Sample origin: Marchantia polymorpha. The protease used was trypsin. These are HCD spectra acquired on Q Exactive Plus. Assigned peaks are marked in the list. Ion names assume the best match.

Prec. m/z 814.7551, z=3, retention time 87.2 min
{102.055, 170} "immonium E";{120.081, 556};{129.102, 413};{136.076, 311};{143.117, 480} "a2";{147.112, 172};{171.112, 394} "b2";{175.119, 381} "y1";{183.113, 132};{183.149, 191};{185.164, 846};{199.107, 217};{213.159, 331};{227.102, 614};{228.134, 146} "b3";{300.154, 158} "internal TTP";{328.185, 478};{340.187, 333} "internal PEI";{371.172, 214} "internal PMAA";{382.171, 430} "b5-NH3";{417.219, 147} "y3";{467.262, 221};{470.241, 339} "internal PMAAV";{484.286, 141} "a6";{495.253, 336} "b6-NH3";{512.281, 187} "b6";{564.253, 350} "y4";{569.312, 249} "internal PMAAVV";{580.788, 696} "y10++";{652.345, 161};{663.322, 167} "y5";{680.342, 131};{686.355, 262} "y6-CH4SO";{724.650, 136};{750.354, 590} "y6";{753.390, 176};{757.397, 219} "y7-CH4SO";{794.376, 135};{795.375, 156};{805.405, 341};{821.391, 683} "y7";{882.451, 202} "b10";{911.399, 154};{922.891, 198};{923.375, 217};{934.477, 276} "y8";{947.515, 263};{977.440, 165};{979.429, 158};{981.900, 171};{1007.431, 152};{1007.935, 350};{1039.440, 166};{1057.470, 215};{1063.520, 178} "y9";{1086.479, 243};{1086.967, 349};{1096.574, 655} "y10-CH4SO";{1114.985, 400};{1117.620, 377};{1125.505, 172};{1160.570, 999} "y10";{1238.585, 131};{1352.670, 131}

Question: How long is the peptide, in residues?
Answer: The peptide has 24 residues.

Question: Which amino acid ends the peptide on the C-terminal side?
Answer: R = arginine.

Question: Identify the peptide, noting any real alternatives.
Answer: GIGNGLPMAAVVTTPEIASVM(+15.99)NQR, probability 99%